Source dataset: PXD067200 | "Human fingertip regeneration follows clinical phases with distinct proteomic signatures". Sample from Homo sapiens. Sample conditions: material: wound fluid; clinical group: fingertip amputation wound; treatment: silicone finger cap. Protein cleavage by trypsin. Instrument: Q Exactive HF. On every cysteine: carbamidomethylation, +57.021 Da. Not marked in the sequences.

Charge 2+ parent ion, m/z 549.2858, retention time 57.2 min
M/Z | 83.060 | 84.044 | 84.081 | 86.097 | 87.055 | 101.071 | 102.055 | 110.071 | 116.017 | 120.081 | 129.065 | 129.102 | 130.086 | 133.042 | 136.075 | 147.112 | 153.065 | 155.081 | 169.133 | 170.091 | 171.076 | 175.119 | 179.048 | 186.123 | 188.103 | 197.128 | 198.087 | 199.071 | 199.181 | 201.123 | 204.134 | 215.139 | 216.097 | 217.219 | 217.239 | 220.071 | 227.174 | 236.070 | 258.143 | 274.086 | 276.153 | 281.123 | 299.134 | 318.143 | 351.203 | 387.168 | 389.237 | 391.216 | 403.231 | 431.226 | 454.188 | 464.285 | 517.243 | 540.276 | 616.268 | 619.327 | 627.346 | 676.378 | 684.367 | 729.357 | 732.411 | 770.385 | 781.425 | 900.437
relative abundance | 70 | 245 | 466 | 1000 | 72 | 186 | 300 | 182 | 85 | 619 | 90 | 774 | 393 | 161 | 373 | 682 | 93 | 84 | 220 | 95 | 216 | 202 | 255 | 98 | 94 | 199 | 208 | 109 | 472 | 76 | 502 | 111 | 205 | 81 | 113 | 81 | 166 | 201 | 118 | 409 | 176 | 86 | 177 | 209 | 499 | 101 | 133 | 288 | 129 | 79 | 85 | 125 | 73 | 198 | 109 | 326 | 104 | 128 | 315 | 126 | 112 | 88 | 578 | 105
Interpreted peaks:
* 84.044 = imm. Q-NH3
* 84.081 = imm. K-NH3
* 86.097 = imm. L/I
* 101.071 = a1
* 120.081 = imm. F
* 129.102 = y1-H2O
* 130.086 = y1-NH3
* 136.075 = imm. Y
* 147.112 = y1
* 155.081 = internal PG
* 186.123 = y2-H2O
* 188.103 = a2
* 198.087 = b2-H2O
* 199.071 = b2-NH3
* 204.134 = y2
* 216.097 = b2
* 299.134 = b3-H2O
* 318.143 = internal PGY
* 351.203 = y3
* 391.216 = y7++
* 431.226 = internal PGYI
* 454.188 = b5-NH3
* 464.285 = y4
* 540.276 = prec-H2O++
* 616.268 = b6-H2O
* 627.346 = y5
* 684.367 = y6
* 729.357 = b7-H2O
* 781.425 = y7
Assignment: QSTPGYIFGK
Chance of being right: 99%
Modifications: none
Chemical formula: C51H76N12O15
Calculated mass: 1096.5553 Da
Cleavages seen: 8 of 9
Source protein: Arachidonate 5-lipoxygenase-activating protein (ALOX5AP, P20292)
Species: Homo sapiens
Observed mass: 1096.557 Da